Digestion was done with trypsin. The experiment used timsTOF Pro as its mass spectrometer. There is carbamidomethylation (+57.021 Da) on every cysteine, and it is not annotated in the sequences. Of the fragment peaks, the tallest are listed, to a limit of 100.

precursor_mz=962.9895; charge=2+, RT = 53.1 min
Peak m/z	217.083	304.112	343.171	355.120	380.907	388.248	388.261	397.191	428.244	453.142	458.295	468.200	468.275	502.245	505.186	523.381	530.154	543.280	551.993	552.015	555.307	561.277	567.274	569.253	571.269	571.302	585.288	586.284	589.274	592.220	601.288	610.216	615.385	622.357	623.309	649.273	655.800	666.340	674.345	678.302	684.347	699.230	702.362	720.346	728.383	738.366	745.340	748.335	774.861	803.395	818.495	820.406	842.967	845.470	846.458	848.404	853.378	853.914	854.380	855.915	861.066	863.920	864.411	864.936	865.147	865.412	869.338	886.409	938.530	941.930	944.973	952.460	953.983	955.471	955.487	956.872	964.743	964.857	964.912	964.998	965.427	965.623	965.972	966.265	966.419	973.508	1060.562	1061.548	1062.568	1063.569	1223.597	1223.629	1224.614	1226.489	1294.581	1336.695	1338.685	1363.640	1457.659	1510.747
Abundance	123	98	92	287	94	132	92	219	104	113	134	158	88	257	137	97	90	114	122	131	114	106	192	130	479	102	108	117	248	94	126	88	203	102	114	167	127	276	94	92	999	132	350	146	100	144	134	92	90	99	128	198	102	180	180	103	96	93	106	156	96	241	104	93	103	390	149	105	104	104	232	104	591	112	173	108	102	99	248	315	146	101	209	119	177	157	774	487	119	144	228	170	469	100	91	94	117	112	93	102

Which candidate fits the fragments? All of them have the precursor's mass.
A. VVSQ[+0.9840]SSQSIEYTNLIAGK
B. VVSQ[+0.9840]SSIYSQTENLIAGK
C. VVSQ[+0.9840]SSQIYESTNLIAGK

Option B. For the b and y ions, the match counts are 8 for A, 13 for B and 8 for C.

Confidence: near certain
Fragment assignments: y4 at 388.261 | y6 at 615.385 | y8 at 845.470 | y9 at 973.508 | y10 at 1060.562 | y11 at 1223.629 | y12 at 1336.695 | y14 at 1510.747 | y15^2 at 820.406 | y16^2 at 863.920 | b5 at 502.245 | b6 at 589.274 | b7 at 702.362 | b8 at 865.412 | b9 at 952.460 | b6-H2O at 571.269 | b7-H2O at 684.347 | b8-NH3 at 848.404 | parent-H2O^2 at 953.983 | int. SQ[+0.9840]S at 304.112